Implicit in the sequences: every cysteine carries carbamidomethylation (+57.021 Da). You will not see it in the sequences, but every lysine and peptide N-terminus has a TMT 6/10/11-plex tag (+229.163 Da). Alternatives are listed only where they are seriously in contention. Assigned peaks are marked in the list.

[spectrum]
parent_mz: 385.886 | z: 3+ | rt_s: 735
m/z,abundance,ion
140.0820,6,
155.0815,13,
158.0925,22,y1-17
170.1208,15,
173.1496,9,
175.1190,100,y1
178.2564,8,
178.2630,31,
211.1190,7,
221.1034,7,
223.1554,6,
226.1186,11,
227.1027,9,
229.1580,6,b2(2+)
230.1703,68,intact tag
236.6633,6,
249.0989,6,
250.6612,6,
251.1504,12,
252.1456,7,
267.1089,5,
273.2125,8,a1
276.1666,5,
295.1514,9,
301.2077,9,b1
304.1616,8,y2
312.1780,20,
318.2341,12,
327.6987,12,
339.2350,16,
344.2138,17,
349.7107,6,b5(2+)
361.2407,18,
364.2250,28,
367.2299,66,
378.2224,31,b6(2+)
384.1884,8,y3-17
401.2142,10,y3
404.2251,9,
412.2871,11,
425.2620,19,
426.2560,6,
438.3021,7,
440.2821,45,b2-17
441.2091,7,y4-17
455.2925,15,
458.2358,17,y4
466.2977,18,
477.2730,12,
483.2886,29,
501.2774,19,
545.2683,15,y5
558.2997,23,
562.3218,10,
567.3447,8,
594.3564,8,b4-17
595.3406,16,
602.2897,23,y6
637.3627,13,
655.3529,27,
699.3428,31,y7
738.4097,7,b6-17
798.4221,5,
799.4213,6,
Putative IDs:
* ARPGSGPER	0.99
Calculated mass: 1154.6359 Da | Share of listed intensity explained: 41% | Backbone bonds with an ion: 8 of 8
Likely also present: NRPGPQTR, 3+, precursor 385.56. Ions: y2 276.1666, y3 404.2251, y4 501.2774, y5 558.2997, y6 655.3529

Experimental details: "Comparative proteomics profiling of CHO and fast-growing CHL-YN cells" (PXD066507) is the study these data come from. Sample organism: Cricetulus griseus. Sample details: tmt channels: CHO-K1-IgG cells, CHL-YN-IgG cells, lung tissue (triplicates); fraction: 23. The peptides result from digestion with trypsin. Fragmentation by HCD; spectra measured on Orbitrap Fusion Lumos.